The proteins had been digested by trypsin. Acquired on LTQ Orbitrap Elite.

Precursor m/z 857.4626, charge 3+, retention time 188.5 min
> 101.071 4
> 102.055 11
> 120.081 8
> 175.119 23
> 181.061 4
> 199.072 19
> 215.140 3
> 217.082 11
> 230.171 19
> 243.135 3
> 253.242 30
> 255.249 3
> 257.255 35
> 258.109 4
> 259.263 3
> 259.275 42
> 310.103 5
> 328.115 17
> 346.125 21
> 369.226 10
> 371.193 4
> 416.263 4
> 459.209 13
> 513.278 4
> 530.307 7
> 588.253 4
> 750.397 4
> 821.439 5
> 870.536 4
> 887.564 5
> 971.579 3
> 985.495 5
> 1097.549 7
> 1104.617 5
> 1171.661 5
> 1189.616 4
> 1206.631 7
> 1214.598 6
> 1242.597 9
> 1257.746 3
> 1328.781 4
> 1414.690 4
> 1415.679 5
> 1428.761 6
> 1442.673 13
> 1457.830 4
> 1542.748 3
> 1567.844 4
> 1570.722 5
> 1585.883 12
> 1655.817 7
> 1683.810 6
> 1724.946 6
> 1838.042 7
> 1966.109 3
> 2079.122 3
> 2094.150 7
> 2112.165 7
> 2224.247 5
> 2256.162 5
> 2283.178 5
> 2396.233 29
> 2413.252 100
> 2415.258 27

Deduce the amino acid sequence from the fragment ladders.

For the precursor at m/z 857.4626 in charge state 3+, the neutral mass is 2569.366 Da.

y ions, from the C-terminus, starting at water plus a proton (19.018):
y1 175.119: +156.101 = R
y3 416.263: +241.144 = a mass that would fit L/I + Q
y4 530.307: +114.044 = N
y5 887.564: +357.257 = K(+229.16)
y ion 1257.746: +370.182 = a gap of unknown composition
y ion 1328.781: +71.035 = A
y ion 1457.830: +129.049 = E
y ion 1585.883: +128.053 = Q
y ion 2112.165: +526.282 = a gap of unknown composition
From the last y ion up to MH+: 458.21 = a gap of unknown composition

The b series is read from the N-terminus and starts from a proton (1.007):
b2 217.082: +216.075 = a mass that would fit D + T, or E + S
b3 346.125: +129.043 = E
b4 459.209: +113.084 = L/I
b5 588.253: +129.044 = E
b ion 985.495: +397.242 = a gap of unknown composition
b ion 1242.597: +257.102 = a mass that would fit A + W, or C(+57.02) + P, or E + Q
b ion 1442.673: +200.076 = a mass that would fit A + E
b ion 1570.722: +128.049 = Q
b ion 1683.810: +113.088 = L/I
b ion 2283.178: +599.368 = a gap of unknown composition
Last b ion to MH+ minus water: 269.18 = a mass that would fit L/I + R

Given the precursor mass, the b ion at 1442.673 and the y ion at 1257.746 break bonds that are 129.04 apart: E
Given the precursor mass, the b ion at 2283.178 and the y ion at 416.263 break bonds that are 128.06 apart: Q
Given the precursor mass, the b ion at 2283.178 and the y ion at 175.119 break bonds that are 113.08 apart: L/I

From these steps alone: [216.075]ELE[397.242]QEAEQLK[TMT6plex]NQLR. Any L could be I.

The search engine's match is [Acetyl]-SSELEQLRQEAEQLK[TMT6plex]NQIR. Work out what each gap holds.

216.075 = [Acetyl]-SS (calculated 216.075)
397.242 = QLR (calculated 397.244)
Calculated mass 2569.366 Da; observed 2569.366 Da.

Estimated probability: 99%
Peak identities:
ion	m/z
immonium Q	101.071
a1+	102.055
y1+	175.119
b2-H2O+	199.072
int EL-CO	215.140
b2+	217.082
cleaved tag	230.171
int EL	243.135
int EQ	258.109
b3-H2O+	328.115
b3+	346.125
int LEQ	371.193
y3+	416.263
b4+	459.209
y4-NH3+	513.278
y4+	530.307
b5+	588.253
y5-NH3+	870.536
y5+	887.564
b8+	985.495
y16-NH3++	1104.617
b18-H2O++	1189.616
a10+	1214.598
b10+	1242.597
y8+	1257.746
y9+	1328.781
a12+	1414.690
b12+	1442.673
y10+	1457.830
a13+	1542.748
b13+	1570.722
y11+	1585.883
a14+	1655.817
b14+	1683.810
y12-NH3+	1724.946
y13-NH3+	1838.042
y14-NH3+	1966.109
y15-H2O+	2094.150
y15+	2112.165
b17+	2283.178
b18+	2396.233